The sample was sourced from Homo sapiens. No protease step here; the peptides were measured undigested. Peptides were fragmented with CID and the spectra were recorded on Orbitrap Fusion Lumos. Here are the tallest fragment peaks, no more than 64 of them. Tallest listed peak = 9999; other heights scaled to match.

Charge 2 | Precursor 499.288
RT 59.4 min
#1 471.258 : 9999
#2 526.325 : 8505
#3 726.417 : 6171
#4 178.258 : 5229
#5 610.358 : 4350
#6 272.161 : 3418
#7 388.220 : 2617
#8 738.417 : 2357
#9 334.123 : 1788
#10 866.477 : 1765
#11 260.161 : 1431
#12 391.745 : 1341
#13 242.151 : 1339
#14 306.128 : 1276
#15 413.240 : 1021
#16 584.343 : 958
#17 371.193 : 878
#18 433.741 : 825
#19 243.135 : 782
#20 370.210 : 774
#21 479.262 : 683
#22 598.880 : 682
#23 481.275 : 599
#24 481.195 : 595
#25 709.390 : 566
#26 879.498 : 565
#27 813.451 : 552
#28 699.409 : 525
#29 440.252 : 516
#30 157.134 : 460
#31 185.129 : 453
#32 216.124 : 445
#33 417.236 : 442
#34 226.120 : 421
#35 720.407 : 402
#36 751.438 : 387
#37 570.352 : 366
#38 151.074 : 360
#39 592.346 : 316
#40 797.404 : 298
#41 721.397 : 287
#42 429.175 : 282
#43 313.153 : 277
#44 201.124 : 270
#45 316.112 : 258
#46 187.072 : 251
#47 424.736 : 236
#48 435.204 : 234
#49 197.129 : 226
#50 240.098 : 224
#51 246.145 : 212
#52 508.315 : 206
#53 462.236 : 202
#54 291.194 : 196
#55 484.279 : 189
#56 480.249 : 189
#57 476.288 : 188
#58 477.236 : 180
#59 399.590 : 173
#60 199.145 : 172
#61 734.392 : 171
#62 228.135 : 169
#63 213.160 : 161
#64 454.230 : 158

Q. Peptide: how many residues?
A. Number of residues: 9.

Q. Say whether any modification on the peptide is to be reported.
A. None to report.

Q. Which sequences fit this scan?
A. ALSPQLQQL (confidence 99%)

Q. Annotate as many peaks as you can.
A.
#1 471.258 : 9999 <?>
#2 526.325 : 8505 <?>
#3 726.417 : 6171 <y6>
#4 178.258 : 5229 <?>
#5 610.358 : 4350 <b6>
#6 272.161 : 3418 <b3>
#7 388.220 : 2617 <y3>
#8 738.417 : 2357 <b7>
#9 334.123 : 1788 <?>
#10 866.477 : 1765 <b8>
#11 260.161 : 1431 <y2>
#12 391.745 : 1341 <?>
#13 242.151 : 1339 <y2-H2O>
#14 306.128 : 1276 <?>
#15 413.240 : 1021 <?>
#16 584.343 : 958 <?>
#17 371.193 : 878 <y3-NH3>
#18 433.741 : 825 <?>
#19 243.135 : 782 <y2-NH3>
#20 370.210 : 774 <y3-H2O>
#21 479.262 : 683 <b5-H2O>
#22 598.880 : 682 <?>
#23 481.275 : 599 <?>
#24 481.195 : 595 <?>
#25 709.390 : 566 <y6-NH3>
#26 879.498 : 565 <?>
#27 813.451 : 552 <y7>
#28 699.409 : 525 <?>
#29 440.252 : 516 <?>
#30 157.134 : 460 <a2>
#31 185.129 : 453 <b2>
#32 216.124 : 445 <?>
#33 417.236 : 442 <?>
#34 226.120 : 421 <?>
#35 720.407 : 402 <b7-H2O>
#36 751.438 : 387 <?>
#37 570.352 : 366 <?>
#38 151.074 : 360 <?>
#39 592.346 : 316 <b6-H2O>
#40 797.404 : 298 <?>
#41 721.397 : 287 <b7-NH3>
#42 429.175 : 282 <?>
#43 313.153 : 277 <internal SPQ>
#44 201.124 : 270 <?>
#45 316.112 : 258 <?>
#46 187.072 : 251 <?>
#47 424.736 : 236 <?>
#48 435.204 : 234 <?>
#49 197.129 : 226 <?>
#50 240.098 : 224 <?>
#51 246.145 : 212 <?>
#52 508.315 : 206 <?>
#53 462.236 : 202 <?>
#54 291.194 : 196 <?>
#55 484.279 : 189 <y4-NH3>
#56 480.249 : 189 <b5-NH3>
#57 476.288 : 188 <?>
#58 477.236 : 180 <?>
#59 399.590 : 173 <?>
#60 199.145 : 172 <?>
#61 734.392 : 171 <?>
#62 228.135 : 169 <?>
#63 213.160 : 161 <?>
#64 454.230 : 158 <?>
Probably co-isolated: VLAEIPQQV, charge 2, m/z 498.79; its peaks: b2 213.160, y2 246.145, b4 413.240, y4 471.258, b5 526.325, y5 584.343, b7 751.438, b8 879.498